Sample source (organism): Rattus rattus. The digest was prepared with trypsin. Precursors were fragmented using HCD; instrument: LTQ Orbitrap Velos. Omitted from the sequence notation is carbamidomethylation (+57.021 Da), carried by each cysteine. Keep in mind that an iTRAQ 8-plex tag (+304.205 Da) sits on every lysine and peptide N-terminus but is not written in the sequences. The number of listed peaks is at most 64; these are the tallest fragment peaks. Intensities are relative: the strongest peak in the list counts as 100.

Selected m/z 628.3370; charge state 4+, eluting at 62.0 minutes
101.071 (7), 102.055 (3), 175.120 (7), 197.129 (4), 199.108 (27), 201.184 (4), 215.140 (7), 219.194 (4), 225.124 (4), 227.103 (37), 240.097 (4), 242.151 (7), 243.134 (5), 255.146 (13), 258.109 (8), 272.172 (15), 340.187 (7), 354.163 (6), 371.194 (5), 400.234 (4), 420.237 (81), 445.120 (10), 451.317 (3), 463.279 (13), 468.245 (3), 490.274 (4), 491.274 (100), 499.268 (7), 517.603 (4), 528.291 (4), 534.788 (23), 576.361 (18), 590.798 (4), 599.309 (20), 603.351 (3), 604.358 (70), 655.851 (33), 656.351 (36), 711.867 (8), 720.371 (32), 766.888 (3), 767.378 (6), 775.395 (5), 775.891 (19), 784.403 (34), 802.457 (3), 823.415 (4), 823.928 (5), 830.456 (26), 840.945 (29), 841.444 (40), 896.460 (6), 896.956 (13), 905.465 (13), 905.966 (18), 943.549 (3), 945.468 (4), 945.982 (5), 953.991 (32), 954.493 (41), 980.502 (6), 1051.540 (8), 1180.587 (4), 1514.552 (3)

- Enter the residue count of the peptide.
  19 amino acid residues.

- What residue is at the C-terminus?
  Arginine (R).

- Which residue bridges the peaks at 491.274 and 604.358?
  The gap equals 113.084 and corresponds to leucine or isoleucine (L/I), which has a residue mass of 113.084.

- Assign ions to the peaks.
  175.120: y1 +R, 272.172: y2 +P, 400.234: y3 +Q, 528.291: y4 +Q, 656.351: y5 +Q, 784.403: y6 +Q, 499.268: y8 2+ +GR, 534.788: y9 2+ +A, 599.309: y10 2+ +E, 655.851: y11 2+ +L, 720.371: y12 2+ +E, 840.945: y14 2+ +LQ, 905.465: y15 2+ +E, 953.991: y16 2+ +P, 420.237: b1 +D, 491.274: b2 +A, 604.358: b3 +L, 830.456: b5 +PE, 943.549: b6 +L, 255.146: y2-NH3, 767.378: y6-NH3, 980.502: y8-NH3, 1051.540: y9-NH3, 1180.587: y10-NH3, 590.798: y10-NH3 2+, 711.867: y12-NH3 2+, 775.395: y13-H2O 2+, 775.891: y13-NH3 2+, 896.460: y15-H2O 2+, 896.956: y15-NH3 2+, 945.468: y16-NH3 2+, 463.279: a2, 576.361: a3, 802.457: a5, 199.108: int(PE-CO), 215.140: int(EL-CO), 225.124: int(EL-H2O), 227.103: int(PE), 240.097: int(QE-H2O), 242.151: int(LQ), 243.134: int(EL), 258.109: int(QE), 340.187: int(LPE), 371.194: int(ELQ), 468.245: int(PELQ), 101.071: Q immonium, 102.055: E immonium, 841.444: y14 2+ isotope, 905.966: y15 2+ isotope, 945.982: y16-NH3 2+ isotope, 954.493: y16 2+ isotope

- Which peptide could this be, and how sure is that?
  DALPELQELEAGRQQQQPR (prob. 0.99)

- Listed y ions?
  y1, y2, y3, y4, y5, y6, y8, y9, y10, y11, y12, y14, y15 and y16.

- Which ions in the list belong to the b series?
  b1, b2, b3, b5 and b6.